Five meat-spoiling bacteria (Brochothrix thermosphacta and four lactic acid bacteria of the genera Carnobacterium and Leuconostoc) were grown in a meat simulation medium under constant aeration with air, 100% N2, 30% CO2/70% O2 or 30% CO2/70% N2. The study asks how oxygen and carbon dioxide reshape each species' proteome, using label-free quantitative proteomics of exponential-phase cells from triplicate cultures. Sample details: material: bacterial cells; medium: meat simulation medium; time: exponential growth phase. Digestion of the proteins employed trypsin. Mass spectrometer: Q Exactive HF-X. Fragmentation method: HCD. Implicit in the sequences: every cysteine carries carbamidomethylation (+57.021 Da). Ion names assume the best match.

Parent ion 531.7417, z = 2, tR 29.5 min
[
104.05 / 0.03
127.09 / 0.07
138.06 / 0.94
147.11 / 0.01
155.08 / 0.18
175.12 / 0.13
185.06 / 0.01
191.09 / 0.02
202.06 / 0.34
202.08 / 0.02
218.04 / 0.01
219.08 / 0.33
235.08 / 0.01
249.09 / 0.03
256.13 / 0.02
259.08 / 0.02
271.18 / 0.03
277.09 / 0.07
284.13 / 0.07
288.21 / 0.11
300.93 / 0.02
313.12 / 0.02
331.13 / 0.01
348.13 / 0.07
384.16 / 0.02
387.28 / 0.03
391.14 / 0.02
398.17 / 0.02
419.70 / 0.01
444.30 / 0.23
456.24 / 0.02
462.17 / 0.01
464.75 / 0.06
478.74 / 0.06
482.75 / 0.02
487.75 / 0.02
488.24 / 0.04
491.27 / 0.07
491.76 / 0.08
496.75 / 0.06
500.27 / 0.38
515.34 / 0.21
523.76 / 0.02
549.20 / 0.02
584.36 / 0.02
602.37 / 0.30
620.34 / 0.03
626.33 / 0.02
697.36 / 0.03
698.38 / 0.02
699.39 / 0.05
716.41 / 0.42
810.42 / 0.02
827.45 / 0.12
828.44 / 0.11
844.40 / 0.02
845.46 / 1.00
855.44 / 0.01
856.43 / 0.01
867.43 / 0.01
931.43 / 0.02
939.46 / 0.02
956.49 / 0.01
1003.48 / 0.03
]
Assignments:
* 104.05 = M immonium
* 147.11 = y1
* 191.09 = a2
* 219.08 = b2
* 626.33 = y6
* 697.36 = y7
* 844.40 = y8
* 867.43 = y9-CH4SO
* 931.43 = y9
Putative peptide: MSM(+15.99)AGFTSSK
Reliability: good, 90%
Close rivals: nothing close
Molecular formula: C43H71N11O16S2
Calculated monoisotopic mass: 1061.4522 Da
Share of listed intensity explained: 8%
Source protein: 3-oxoacyl-[acyl-carrier-protein] synthase 2 (fabF, A0A1D2KUI8)
Residues: 197-206
Observed mass: 1061.469 Da